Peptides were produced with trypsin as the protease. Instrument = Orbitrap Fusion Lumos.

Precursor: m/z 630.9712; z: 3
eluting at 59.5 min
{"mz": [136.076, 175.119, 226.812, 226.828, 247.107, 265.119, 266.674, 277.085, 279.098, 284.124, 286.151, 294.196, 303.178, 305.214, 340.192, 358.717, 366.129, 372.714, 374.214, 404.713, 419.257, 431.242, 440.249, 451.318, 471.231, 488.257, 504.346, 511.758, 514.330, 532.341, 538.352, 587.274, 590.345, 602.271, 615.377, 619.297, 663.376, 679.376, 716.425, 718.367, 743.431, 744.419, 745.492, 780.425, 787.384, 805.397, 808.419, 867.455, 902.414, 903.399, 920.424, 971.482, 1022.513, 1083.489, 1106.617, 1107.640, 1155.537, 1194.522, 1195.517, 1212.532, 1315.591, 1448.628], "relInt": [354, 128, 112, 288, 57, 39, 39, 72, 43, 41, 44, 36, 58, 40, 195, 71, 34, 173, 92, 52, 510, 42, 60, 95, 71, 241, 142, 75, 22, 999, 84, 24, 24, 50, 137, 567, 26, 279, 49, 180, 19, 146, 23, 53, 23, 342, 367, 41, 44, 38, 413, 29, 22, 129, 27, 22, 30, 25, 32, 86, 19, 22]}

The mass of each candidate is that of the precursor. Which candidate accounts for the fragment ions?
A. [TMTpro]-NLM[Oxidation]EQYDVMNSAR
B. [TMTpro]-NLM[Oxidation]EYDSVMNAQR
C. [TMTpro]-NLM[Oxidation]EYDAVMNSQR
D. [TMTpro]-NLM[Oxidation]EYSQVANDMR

B

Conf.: 0.99
Fragment assignments: 175.12 is y_1, 303.18 is y_2, 374.21 is y_3, 488.26 is y_4, 619.30 is y_5, 718.37 is y_6, 805.40 is y_7, 920.42 is y_8, 1083.49 is y_9, 1212.53 is y_10, 419.26 is b_1, 532.34 is b_2, 679.38 is b_3, 808.42 is b_4, 971.48 is b_5, 286.15 is y_2-NH3, 471.23 is y_4-NH3, 602.27 is y_5-NH3, 787.38 is y_7-H2O, 902.41 is y_8-H2O, 903.40 is y_8-NH3, 1194.52 is y_10-H2O, 514.33 is b_2-H2O, 615.38 is b_3-CH4SO, 744.42 is b_4-CH4SO, 1022.51 is b_6-CH4SO, 1155.54 is b_7-H2O, 504.35 is a_2, 780.43 is a_4, 277.09 is int M[Oxidation]E, 279.10 is int YD, 366.13 is int YDS, 136.08 is imm Y, 305.21 is intact tag, 1195.52 is y_10-H2O iso1